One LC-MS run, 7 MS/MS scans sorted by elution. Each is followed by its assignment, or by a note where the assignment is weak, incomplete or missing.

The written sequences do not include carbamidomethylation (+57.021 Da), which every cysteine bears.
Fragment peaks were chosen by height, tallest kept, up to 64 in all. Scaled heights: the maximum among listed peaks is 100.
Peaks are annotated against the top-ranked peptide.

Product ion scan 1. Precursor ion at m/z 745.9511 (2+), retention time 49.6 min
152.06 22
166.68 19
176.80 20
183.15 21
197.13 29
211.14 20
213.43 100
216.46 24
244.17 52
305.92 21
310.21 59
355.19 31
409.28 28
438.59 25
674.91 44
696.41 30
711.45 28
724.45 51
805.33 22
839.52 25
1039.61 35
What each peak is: 244.17 -> y2 +PK | 711.45 -> y6 | 197.13 -> b2 +VP | 310.21 -> b3 +L | 409.28 -> b4 +V | 355.19 -> y3-H2O
Assignment: VPLVAEK[Acetyl]PLKEPK selected as M+1 (0.50)

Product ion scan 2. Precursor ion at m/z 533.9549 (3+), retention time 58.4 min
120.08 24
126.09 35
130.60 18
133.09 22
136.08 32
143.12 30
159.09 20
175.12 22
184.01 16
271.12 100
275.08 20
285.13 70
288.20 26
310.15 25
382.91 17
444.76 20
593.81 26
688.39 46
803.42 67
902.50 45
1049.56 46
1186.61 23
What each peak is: 175.12 -> y1 +R | 288.20 -> y2 +L | 688.39 -> y5 +SEK[Propionyl] | 803.42 -> y6 +D | 902.50 -> y7 +V | 1049.56 -> y8 +F | 1186.61 -> y9 +H | 593.81 -> y9++ | 285.13 -> internal HF | 310.15 -> internal ATH | 120.08 -> imm(F)
Assignment: AGIATHFVDSEK[Propionyl]LR (0.85)
Precursor error: +0.8 ppm; Explained intensity: 56%; Bond coverage: 7 of 13; Species: Mus musculus

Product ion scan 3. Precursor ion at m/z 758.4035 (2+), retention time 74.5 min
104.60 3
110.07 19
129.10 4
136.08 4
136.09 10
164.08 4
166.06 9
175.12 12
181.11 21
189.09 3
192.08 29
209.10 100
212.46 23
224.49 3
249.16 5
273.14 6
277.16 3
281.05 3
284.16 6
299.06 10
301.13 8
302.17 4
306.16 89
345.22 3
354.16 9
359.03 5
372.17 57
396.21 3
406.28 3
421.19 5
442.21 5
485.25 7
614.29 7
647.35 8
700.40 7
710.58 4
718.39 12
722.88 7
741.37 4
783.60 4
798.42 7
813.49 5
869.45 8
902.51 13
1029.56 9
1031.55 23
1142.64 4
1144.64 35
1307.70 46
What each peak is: 175.12 -> y1 +R | 306.16 -> y2 +M | 421.19 -> y3 +D | 647.35 -> y5 +LL | 718.39 -> y6 +A | 902.51 -> y7 +K[Propionyl] | 1031.55 -> y8 +E | 1144.64 -> y9 +L | 1307.70 -> y10 +Y | 722.88 -> y11++ +H | 209.10 -> b2 +AH | 372.17 -> b3 +Y | 485.25 -> b4 +L | 614.29 -> b5 +E | 798.42 -> b6 +K[Propionyl] | 869.45 -> b7 +A | 354.16 -> b3-H2O | 181.11 -> a2 | 273.14 -> internal HY-CO | 301.13 -> internal HY | 110.07 -> imm(H) | 136.08 -> imm(Y)
Assignment: AHYLEK[Propionyl]ALLDMR (0.90)
Precursor error: +0.6 ppm; Explained intensity: 74%; Bond coverage: 10 of 11; Species: Mus musculus

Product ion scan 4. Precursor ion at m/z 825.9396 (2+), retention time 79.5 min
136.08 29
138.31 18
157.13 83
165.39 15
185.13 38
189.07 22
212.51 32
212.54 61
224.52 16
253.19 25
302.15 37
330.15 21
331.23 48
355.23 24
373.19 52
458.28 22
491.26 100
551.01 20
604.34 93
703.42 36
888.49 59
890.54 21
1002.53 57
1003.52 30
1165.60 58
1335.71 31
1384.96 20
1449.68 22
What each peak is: 331.23 -> y2 +K[Propionyl]K | 491.26 -> y3 +C | 604.34 -> y4 +L | 703.42 -> y5 +V | 888.49 -> y7 +GQ | 1002.53 -> y8 +N | 1165.60 -> y9 +Y | 1335.71 -> y11 +GL | 185.13 -> b2 +AL | 373.19 -> b4 +MG | 157.13 -> a2 | 189.07 -> internal MG | 302.15 -> internal LMG | 136.08 -> imm(Y)
Assignment: ALMGLYNGQVLCK[Propionyl]K (0.80); ALMGLYNGQVLCKK[Propionyl] (0.10)
Species: Mus musculus

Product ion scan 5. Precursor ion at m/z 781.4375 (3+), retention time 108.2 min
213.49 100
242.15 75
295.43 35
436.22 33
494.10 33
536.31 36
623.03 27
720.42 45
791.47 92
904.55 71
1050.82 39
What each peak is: 536.31 -> y4 | 720.42 -> y5 +K[Propionyl] | 791.47 -> y6 +A | 904.55 -> y7 +L | 242.15 -> b2 +LQ
Assignment: LQQLEDKLNNELLAK[Propionyl]FLEK (0.40)

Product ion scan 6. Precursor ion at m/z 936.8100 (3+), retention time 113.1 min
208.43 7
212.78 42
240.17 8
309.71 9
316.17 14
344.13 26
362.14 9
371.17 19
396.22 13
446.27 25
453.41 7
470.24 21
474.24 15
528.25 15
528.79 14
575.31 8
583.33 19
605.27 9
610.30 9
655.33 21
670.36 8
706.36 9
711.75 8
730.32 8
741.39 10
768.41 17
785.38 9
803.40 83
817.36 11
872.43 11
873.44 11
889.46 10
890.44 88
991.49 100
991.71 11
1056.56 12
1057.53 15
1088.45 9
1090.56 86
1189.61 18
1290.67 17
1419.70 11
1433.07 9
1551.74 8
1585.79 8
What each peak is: 446.27 -> y4 | 575.31 -> y5 +E | 706.36 -> y6 +M | 803.40 -> y7 +P | 890.44 -> y8 +S | 991.49 -> y9 +T | 1090.56 -> y10 +V | 1189.61 -> y11 +V | 1290.67 -> y12 +T | 1419.70 -> y13 +E | 396.22 -> b4 | 655.33 -> b6 +CV | 768.41 -> b7 +L | 1057.53 -> b10 +SAM | 872.43 -> y8-H2O | 316.17 -> internal MK[Propionyl] | 371.17 -> internal PLC | 470.24 -> internal PLCV | 474.24 -> internal SAMK[Propionyl] | 583.33 -> internal PLCVL | 670.36 -> internal PLCVLS | 873.44 -> y8-H2O isotope
Assignment: GQPLCVLSAMK[Propionyl]M[Oxidation]ETVVTSPMEGTIR selected as M+1 (0.60); GQPLCVLSAM[Oxidation]K[Propionyl]METVVTSPMEGTIR selected as M+1 (0.30)

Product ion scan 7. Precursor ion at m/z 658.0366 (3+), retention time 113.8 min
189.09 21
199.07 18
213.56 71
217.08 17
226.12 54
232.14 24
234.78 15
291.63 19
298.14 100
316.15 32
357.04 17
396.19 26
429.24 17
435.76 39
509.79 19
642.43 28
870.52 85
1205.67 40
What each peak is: 232.14 -> y2 +GR | 642.43 -> y5 +K[Propionyl]LL | 870.52 -> y7 +PM | 435.76 -> y7++ | 1205.67 -> y10 +TSF | 217.08 -> b2 +DT | 316.15 -> b3 +V | 429.24 -> b4 +L | 199.07 -> b2-H2O | 298.14 -> b3-H2O | 189.09 -> a2 | 226.12 -> internal PQ
Assignment: DTVLLPQTSFPMK[Propionyl]LLGR (0.40)

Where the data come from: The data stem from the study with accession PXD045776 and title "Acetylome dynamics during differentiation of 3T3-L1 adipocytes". This one is from Mus musculus. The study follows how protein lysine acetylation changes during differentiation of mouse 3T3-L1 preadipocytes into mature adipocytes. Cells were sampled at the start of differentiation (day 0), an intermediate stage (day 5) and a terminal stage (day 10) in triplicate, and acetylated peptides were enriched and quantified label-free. Sample conditions: strain: 3T3-L1; material: differentiating adipocyte cells; extract: acetyl-lysine peptide immunoaffinity enrichment. Peptides were produced with trypsin as the protease. The experiment used Q Exactive HF as its mass spectrometer.